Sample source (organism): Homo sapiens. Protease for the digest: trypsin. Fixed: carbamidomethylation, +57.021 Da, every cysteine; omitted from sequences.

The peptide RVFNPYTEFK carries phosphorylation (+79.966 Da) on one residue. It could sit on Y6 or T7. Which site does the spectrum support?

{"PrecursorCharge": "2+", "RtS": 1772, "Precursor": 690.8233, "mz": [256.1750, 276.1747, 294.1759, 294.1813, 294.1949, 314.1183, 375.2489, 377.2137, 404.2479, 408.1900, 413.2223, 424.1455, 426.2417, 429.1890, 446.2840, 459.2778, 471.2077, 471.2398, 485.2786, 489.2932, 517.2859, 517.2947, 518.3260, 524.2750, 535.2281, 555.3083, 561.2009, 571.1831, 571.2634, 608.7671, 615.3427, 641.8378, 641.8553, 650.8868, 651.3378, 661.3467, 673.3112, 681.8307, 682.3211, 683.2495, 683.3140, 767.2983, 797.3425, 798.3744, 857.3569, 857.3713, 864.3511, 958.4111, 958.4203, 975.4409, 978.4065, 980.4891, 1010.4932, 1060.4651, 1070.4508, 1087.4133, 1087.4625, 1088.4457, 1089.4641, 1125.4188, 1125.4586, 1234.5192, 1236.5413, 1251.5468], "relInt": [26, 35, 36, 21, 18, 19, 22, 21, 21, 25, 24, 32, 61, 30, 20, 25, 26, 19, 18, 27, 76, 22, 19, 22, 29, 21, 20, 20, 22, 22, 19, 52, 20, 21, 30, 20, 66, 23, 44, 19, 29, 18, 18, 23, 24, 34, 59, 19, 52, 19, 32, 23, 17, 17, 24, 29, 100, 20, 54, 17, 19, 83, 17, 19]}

The peptide is RVFNPY(+79.97)TEFK, with the modification on Y6. The signal assigned to b6^2 at 429.1890, y4 at 524.2750 and b6 at 857.3713 is compatible with Y6 and not with T7.

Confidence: 0.99
Ions assigned:
294.1813: y2
524.2750: y4
767.2983: y5
864.3511: y6
978.4065: y7
1125.4586: y8
256.1750: b2
517.2859: b4
857.3713: b6
429.1890: b6^2
958.4203: b7
1087.4625: b8
1234.5192: b9
471.2077: b7-NH3^2
1070.4508: b8-NH3
535.2281: b8-H2O^2
608.7671: b9-H2O^2
375.2489: a3
489.2932: a4
641.8378: p-H3PO4^2
682.3211: p-NH3^2
571.1831: int PY(+79.97)TE